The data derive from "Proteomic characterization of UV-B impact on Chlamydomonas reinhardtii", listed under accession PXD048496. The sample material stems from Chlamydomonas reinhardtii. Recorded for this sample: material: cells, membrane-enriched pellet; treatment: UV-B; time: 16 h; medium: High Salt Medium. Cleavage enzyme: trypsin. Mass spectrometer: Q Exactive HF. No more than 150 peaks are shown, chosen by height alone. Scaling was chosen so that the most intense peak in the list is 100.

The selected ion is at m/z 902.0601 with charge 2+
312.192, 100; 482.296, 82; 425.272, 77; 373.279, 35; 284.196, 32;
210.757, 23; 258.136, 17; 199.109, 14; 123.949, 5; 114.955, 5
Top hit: [+27.9949]-VALLGAAGGIGQPLALLLK, probability 40%
Fragment annotation: 199.109: b2; 284.196: a3; 312.192: b3; 373.279: y3; 425.272: b4; 482.296: b5